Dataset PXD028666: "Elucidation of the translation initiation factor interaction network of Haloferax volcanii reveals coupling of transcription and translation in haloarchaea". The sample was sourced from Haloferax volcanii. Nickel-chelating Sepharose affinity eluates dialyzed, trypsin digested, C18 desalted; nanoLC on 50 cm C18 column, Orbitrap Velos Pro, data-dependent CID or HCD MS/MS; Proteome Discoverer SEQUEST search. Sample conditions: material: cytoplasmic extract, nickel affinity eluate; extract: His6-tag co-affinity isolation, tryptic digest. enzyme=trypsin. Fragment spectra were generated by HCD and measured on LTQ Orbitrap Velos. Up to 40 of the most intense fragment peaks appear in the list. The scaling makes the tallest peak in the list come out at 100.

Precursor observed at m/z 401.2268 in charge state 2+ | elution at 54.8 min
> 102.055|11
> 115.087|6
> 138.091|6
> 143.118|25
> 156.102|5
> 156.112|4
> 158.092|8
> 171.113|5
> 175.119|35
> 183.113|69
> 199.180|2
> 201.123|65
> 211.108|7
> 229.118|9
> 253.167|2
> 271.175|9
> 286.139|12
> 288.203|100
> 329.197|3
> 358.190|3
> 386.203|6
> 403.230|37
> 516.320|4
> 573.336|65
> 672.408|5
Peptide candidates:
  EVGLDLR, probability 99%
Modified residues: none | Elemental formula: C34H60N10O12 | Calculated mass: 800.4392 Da | From protein: Large ribosomal subunit protein uL10 (rpl10, P41198) | Residues: 188-194 | Species: Haloferax volcanii | Neutral mass: 800.439 Da
Peaks accounted for: 175.119 [y1 +R], 288.203 [y2 +L], 403.230 [y3 +D], 573.336 [y5 +GL], 672.408 [y6 +V], 229.118 [b2 +EV], 286.139 [b3 +G], 158.092 [y1-NH3], 271.175 [y2-NH3], 386.203 [y3-NH3], 211.108 [b2-H2O], 102.055 [a1], 201.123 [a2], 143.118 [GL-CO internal], 171.113 [GL internal]